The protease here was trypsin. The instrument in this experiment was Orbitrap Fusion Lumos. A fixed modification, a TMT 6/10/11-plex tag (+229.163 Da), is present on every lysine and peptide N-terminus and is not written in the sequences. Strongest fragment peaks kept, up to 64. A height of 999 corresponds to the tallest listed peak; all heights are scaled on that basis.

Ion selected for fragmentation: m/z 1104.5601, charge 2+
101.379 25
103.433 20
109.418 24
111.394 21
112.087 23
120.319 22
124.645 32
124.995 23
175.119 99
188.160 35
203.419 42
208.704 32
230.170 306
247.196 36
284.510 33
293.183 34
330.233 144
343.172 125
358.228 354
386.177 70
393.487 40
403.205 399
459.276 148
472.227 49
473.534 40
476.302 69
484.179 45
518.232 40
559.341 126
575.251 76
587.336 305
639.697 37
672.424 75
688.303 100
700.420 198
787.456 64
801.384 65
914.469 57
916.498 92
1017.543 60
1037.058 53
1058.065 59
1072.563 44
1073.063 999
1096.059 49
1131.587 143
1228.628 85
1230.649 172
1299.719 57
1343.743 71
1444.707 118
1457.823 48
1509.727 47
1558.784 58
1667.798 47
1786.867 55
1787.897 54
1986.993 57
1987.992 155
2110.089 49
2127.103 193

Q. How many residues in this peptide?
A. 17 residues long.

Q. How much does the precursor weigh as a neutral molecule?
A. (m/z − 1.00728) × 2 = 2207.106 Da.

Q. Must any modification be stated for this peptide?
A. Yes (oxidation on M13).

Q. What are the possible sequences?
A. QTQISETNVILSM[Oxidation]DNNR
Confidence: 99%

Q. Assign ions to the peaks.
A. 175.12 is y1; 403.21 is y3; 518.23 is y4; 358.23 is b1; 459.28 is b2; 587.34 is b3; 700.42 is b4; 787.46 is b5; 916.50 is b6; 1017.54 is b7; 1131.59 is b8; 1230.65 is b9; 1343.74 is b10; 386.18 is y3-NH3; 688.30 is y6-CH4SO; 801.38 is y7-CH4SO; 914.47 is y8-CH4SO; 1228.63 is y11-CH4SO; 1444.71 is y13-CH4SO; 1787.90 is b14-H2O; 330.23 is a1; 559.34 is a3; 672.42 is a4; 1072.56 is parent-CH4SO^2; 1096.06 is parent-NH3^2; 112.09 is imm R-NH3; 230.17 is cleaved tag